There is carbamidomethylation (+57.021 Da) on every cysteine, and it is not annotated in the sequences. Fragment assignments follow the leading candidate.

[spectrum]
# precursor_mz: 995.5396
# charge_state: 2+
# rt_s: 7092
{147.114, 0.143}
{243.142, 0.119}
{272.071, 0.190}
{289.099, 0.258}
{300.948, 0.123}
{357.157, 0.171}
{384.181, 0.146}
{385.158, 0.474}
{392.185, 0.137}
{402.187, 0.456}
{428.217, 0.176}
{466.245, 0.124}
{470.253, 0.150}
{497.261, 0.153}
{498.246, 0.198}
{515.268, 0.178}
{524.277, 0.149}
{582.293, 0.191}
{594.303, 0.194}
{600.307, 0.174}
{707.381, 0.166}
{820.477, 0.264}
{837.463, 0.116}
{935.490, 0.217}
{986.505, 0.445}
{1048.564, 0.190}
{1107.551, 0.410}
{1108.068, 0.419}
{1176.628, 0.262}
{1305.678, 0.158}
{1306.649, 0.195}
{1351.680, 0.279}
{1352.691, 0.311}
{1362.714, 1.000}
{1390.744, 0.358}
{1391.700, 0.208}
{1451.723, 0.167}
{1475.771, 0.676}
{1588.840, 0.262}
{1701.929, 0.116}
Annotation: y3 = 466.245 | y4 = 594.303 | y5 = 707.381 | y6 = 820.477 | y7 = 935.490 | y8 = 1048.564 | y9 = 1176.628 | y10 = 1305.678 | y11 = 1362.714 | y12 = 1475.771 | y13 = 1588.840 | y14 = 1701.929 | b2 = 289.099 | b3 = 402.187 | b4 = 515.268 | b2-NH3 = 272.071 | b3-NH3 = 385.158 | b4-H2O = 497.261 | b4-NH3 = 498.246 | p-H2O++ = 986.505 | int(LGEQ) = 428.217
Proposed peptides:
#1 QCLILGEQIDLLQQYR (confidence 99%)
Modifications: only the fixed ones | Elemental formula: C87H144N24O27S | Calculated monoisotopic mass: 1989.0353 Da | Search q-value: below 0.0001 | Source protein: Structural maintenance of chromosomes flexible hinge domain-containing protein 1 (SMCHD1, A6NHR9) | Organism: Homo sapiens | Measured neutral mass: 1989.065 Da

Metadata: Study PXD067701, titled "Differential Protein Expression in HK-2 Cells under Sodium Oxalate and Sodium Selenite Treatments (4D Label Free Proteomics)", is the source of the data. Sample from Homo sapiens. Sample details: strain: HK-2; material: cells; treatment: sodium oxalate. The digestion used trypsin. Spectra were acquired by HCD fragmentation; the instrument was Q Exactive.